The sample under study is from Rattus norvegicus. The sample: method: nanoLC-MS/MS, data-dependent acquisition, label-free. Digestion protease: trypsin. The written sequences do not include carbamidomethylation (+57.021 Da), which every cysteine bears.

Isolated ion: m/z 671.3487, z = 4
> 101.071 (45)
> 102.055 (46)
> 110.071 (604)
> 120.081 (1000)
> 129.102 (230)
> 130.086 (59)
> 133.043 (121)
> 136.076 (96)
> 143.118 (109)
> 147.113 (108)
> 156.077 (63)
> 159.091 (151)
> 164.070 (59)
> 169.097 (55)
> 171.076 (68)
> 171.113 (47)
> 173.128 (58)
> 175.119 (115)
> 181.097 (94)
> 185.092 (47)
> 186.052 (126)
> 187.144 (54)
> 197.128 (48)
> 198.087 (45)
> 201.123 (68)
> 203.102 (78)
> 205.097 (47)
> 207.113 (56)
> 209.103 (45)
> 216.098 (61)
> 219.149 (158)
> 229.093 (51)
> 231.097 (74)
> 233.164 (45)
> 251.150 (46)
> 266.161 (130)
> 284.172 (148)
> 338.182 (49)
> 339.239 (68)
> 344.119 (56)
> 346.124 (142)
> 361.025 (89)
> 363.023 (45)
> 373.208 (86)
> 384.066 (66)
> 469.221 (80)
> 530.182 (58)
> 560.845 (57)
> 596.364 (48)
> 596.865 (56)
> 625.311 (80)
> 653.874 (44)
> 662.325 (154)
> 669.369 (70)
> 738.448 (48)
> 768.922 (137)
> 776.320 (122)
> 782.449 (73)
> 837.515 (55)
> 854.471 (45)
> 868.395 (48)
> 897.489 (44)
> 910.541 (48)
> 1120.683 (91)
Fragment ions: 120.08 = immonium F | 110.07 = immonium H | 129.10 = y1-H2O+ | 219.15 = a2+ | 284.17 = y2+ | 346.12 = internal TED | 768.92 = y14++ | 266.16 = y2-H2O+ | 776.32 = b7+ | 143.12 = internal GI-CO | 147.11 = y1+ | 1120.68 = y10+ | 203.10 = internal TE-CO | 231.10 = internal TE | 782.45 = y7+ | 669.37 = y6+ | 339.24 = internal PLK | 201.12 = internal LS | 216.10 = internal SQ | 130.09 = y1-NH3+ | 173.13 = internal LS-CO | 560.85 = y10++ | 596.87 = y11++ M+1 | 344.12 = internal NND | 169.10 = internal AP | 229.09 = internal NN | 596.36 = y11++ | 910.54 = y8+ | 171.11 = internal GI | 102.06 = immonium E | 198.09 = internal SQ-H2O | 101.07 = immonium Q | 897.49 = y17++ | 653.87 = y12++
Best hit: VFNNDADLSGITEDAPLKLSQAVHK
Certainty: strong
Molecular formula: C117H188N32O40
Monoisotopic mass: 2681.3661 Da
Error: -0.1 ppm
Intensity explained: 66%
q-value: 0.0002
Measured neutral mass: 2681.366 Da
Order not shown by the fragments: V1-D7, S9-I11, T12-E13, P16-L17, S20-V23